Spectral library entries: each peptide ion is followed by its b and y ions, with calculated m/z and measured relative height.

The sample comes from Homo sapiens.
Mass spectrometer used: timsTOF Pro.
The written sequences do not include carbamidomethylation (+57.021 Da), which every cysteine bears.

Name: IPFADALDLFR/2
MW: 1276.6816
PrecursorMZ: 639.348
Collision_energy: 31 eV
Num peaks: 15
322.19 66 y2
358.21 31 b3
429.25 62 b4
435.27 31 y3
544.28 48 b5
550.30 48 y4
615.31 52 b6
663.38 90 y5
728.40 51 b7
734.42 100 y6
843.42 47 b8
849.45 82 y7
920.48 79 y8
1067.55 34 y9
1164.60 69 y10

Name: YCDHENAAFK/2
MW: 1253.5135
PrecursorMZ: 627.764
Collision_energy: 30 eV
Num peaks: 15
294.18 79 y2
324.10 95 b2
365.22 84 y3
436.26 75 y4
439.13 7 b3
550.30 79 y5
576.19 42 b4
679.34 15 y6
705.23 47 b5
816.40 55 y7
819.27 46 b6
890.31 59 b7
931.43 46 y8
961.35 100 b8
1108.42 83 b9

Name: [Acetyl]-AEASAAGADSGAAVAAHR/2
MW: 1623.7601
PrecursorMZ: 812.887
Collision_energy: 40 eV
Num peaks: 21
243.10 86 b2
312.18 56 y2
314.13 100 b3
401.17 45 b4
454.25 57 y4
472.20 33 b5
543.24 38 b6
553.32 44 y5
600.26 62 b7
624.36 82 y6
671.30 6 b8
695.39 34 y7
752.42 59 y8
786.33 30 b9
839.45 31 y9
954.48 29 y10
1025.51 34 y11
1082.53 45 y12
1153.57 5 y13
1224.61 7 y14
1311.64 34 y15

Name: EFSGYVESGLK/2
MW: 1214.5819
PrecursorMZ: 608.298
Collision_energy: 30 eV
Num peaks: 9
260.20 33 y2
277.12 92 b2
404.25 63 y4
533.29 85 y5
632.36 100 y6
795.42 29 y7
852.45 28 y8
939.48 45 y9
1086.55 61 y10

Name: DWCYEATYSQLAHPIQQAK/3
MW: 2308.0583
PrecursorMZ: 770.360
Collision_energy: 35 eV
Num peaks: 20
302.11 73 b2
462.14 47 b3
474.27 41 y4
610.84 63 y11++
625.21 47 b4
684.40 73 y6
692.37 100 y12++
742.90 57 y13++
754.25 6 b5
778.41 58 y14++
821.46 33 y7
825.29 57 b6
842.94 49 y15++
892.50 24 y8
924.47 88 y16++
926.33 53 b7
1004.48 43 y17++
1005.58 65 y9
1133.64 30 y10
1555.82 28 y14

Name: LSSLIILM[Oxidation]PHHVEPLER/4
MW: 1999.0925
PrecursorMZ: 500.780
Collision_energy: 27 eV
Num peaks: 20
288.16 18 b3
304.16 57 y2
401.24 32 b4
417.25 32 y3
440.24 59 y7++
508.77 51 y8++
514.30 27 y4
514.32 6 b5
557.29 100 y9++
627.41 33 b6
630.81 55 y10++
643.34 28 y5
687.35 26 y11++
742.41 65 y6
743.90 74 y12++
792.43 71 b14++
800.44 54 y13++
879.47 69 y7
1016.53 40 y8
1113.58 56 y9

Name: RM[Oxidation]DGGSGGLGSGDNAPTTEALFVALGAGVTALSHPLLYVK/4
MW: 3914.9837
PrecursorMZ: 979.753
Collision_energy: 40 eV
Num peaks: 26
419.17 42 b3
424.19 43 b9++
476.19 28 b4
522.33 23 y4
533.21 61 b5
674.78 100 b15++
677.27 17 b7
723.31 60 b16++
732.47 36 y6
734.29 20 b8
763.44 30 y15++
773.83 52 b17++
869.52 20 y7
888.88 49 b19++
904.39 30 b10
924.39 54 b20++
980.94 18 b21++
991.43 30 b11
1035.11 29 y20++
1104.01 13 b23++
1139.52 31 b24++
1140.68 54 y10
1284.73 14 y25++
1340.79 39 y12
1348.55 15 b15
1397.82 14 y13

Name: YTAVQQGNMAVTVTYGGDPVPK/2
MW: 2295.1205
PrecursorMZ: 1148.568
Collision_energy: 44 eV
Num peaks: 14
440.29 47 y4
612.34 58 y6
669.36 76 y7
691.34 45 b6
748.36 77 b7
832.42 56 y8
933.47 70 y9
993.45 35 b9
1064.48 100 b10
1133.58 35 y11
1163.55 60 b11
1264.60 59 b12
1303.69 17 y13
1363.67 44 b13

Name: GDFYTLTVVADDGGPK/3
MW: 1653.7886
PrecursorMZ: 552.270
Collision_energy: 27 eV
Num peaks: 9
244.17 38 y2
379.69 75 y8++
429.22 40 y9++
479.75 50 y10++
758.37 100 y8
798.37 50 b7
799.39 51 y15++
857.44 51 y9
897.44 22 b8

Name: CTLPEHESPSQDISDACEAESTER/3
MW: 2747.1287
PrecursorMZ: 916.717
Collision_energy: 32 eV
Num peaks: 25
262.09 80 b2
304.16 90 y2
375.17 71 b3
405.21 37 y3
491.20 66 y8++
492.24 72 y4
569.75 39 b10++
621.28 30 y5
633.77 78 b11++
691.29 88 b12++
692.32 59 y6
741.80 79 y13++
747.83 56 b13++
791.35 74 b14++
821.36 61 y7
848.86 59 b15++
849.35 100 y15++
884.38 82 b16++
954.40 29 b8
981.39 39 y8
1028.91 77 b18++
1052.43 7 y9
1172.47 47 b21++
1187.49 24 y21++
1254.49 55 y11

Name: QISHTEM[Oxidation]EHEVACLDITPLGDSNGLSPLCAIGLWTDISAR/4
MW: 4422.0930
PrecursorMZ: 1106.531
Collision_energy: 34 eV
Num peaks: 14
329.18 75 b3
424.72 65 y7++
561.30 55 y5
566.31 56 y10++
662.35 68 y6
681.85 100 y12++
786.91 69 y14++
848.43 7 y7
961.51 35 y8
1005.95 38 b17++
1016.02 55 y19++
1018.53 14 y9
1073.53 48 y20++
1207.11 54 y23++

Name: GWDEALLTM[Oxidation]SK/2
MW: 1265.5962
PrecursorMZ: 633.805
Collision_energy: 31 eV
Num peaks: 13
244.11 25 b2
359.14 84 b3
381.18 61 y3
482.23 83 y4
488.18 53 b4
559.21 48 b5
595.31 100 y5
672.30 38 b6
708.40 90 y6
779.43 37 y7
886.43 23 b8
908.48 72 y8
1023.50 69 y9

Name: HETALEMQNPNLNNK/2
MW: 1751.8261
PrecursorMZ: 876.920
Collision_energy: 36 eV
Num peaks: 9
267.11 100 b2
488.28 12 y4
552.28 82 b5
681.32 74 b6
699.38 74 y6
812.36 52 b7
1151.52 26 b10
1265.56 52 b11
1385.68 9 y12